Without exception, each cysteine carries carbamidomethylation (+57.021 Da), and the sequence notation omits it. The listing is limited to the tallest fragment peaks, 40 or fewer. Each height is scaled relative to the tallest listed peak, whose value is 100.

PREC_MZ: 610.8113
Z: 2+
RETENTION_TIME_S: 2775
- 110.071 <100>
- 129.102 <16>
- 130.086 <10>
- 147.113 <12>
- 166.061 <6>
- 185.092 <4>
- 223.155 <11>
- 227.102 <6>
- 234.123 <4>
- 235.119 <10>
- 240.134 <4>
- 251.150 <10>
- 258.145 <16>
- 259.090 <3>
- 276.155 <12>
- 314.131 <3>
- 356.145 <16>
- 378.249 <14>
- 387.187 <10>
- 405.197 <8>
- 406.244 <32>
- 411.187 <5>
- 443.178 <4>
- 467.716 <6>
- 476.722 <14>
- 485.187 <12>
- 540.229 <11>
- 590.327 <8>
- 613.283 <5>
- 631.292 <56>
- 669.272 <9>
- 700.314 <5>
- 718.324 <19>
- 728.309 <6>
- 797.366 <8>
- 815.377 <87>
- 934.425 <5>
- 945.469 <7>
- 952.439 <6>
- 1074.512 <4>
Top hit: [Acetyl]-LLHPSPEEEK
Est. probability: 99%
Mods: acetylation on the N-terminus
Molecular formula: C54H85N13O19
Precursor error: -0.3 ppm
Intensity explained: 96%
Bonds covered: 7 of 9
Protein: Small ribosomal subunit protein eS27 (RPS27, P42677)
Species: Homo sapiens
Precursor neutral mass: 1219.608 Da
Interpreted peaks: Imm-H (110.07) | y(1)-H2O (129.10) | y(1)-NH3 (130.09) | y(1) (147.11) | int PS (185.09) | int LH-CO (223.16) | int PE (227.10) | int HP (235.12) | int LH (251.15) | y(2)-H2O (258.15) | int EE (259.09) | y(2) (276.16) | int PEE (356.15) | a(3) (378.25) | y(3)-H2O (387.19) | y(3) (405.20) | b(3) (406.24) | int PSPE (411.19) | int SPEE (443.18) | y(8)-H2O++ (467.72) | y(8)++ (476.72) | int PEEE (485.19) | int PSPEE (540.23) | b(5) (590.33) | y(5)-H2O (613.28) | y(5) (631.29) | int PSPEEE (669.27) | y(6)-H2O (700.31) | y(6) (718.32) | y(7)-H2O (797.37) | y(7) (815.38) | y(8)-H2O (934.43) | b(8) (945.47) | y(8) (952.44) | b(9) (1074.51)

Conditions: Sample: Homo sapiens. Sample conditions: clinical group: histologically normal; time: adult; material: pancreas; extract: SDS-PAGE gel protein fractionation; method: gel fractionation, LTQ Orbitrap Elite; fraction: 23. For these spectra the fragmentation method was HCD.